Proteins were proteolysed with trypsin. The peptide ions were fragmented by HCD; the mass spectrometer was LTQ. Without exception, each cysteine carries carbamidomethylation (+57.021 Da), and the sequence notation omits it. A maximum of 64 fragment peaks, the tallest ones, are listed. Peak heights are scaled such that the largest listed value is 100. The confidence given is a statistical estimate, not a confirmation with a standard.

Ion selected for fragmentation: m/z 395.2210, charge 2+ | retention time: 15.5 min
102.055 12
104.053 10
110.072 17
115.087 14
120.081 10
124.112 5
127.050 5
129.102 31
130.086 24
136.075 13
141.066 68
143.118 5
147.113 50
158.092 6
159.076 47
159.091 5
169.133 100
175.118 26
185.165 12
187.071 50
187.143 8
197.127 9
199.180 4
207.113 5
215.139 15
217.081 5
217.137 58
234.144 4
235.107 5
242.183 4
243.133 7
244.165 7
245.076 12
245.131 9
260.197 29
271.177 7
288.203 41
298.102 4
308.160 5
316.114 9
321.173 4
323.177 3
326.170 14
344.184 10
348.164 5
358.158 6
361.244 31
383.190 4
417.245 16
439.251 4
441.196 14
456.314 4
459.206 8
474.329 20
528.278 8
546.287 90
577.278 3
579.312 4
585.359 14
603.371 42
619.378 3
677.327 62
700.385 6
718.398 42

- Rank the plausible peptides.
  ADELTLK
P(correct): 99%
Alternatives: none close

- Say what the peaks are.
  immonium E = 102.055, y1-H2O = 129.102, y1-NH3 = 130.086, y1 = 147.113, a2 = 159.076, b2 = 187.071, y2 = 260.197, b3-H2O = 298.102, b3 = 316.114, internal-ELT-H2O = 326.170, internal-ELT = 344.184, internal-DEL = 358.158, y3 = 361.244, y4-H2O = 456.314, internal-DELT = 459.206, y4 = 474.329, y5-H2O = 585.359, y5 = 603.371, y6-H2O = 700.385, y6 = 718.398